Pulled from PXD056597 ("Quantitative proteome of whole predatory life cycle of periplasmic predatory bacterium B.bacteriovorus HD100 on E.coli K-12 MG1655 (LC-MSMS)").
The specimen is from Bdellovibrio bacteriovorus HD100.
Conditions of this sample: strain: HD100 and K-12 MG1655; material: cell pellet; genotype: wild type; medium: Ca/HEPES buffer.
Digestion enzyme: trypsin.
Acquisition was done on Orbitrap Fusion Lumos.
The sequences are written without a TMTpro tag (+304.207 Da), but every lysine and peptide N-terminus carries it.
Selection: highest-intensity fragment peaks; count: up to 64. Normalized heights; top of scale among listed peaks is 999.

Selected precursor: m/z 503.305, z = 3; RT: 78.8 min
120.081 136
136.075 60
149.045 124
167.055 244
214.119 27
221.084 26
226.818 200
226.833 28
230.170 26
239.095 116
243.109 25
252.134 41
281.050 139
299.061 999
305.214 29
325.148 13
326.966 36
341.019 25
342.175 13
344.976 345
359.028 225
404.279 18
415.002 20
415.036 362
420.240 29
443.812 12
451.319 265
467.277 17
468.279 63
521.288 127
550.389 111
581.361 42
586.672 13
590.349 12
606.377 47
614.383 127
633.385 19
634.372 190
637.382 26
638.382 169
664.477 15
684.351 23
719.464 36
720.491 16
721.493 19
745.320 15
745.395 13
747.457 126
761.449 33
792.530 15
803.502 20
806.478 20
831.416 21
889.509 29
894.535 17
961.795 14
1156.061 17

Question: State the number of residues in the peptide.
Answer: 7 residues in total.

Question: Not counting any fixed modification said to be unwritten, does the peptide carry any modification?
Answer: No.

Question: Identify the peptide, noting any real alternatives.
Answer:
1. DTLLFYK [almost certain]

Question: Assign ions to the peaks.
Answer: {"immonium F": 120.081, "immonium Y": 136.075, "intact tag": 305.214, "b1": 420.240, "y1": 451.319, "b2": 521.288, "a3": 606.377, "y2": 614.383, "b3": 634.372, "a4": 719.464, "b4": 747.457, "y3": 761.449}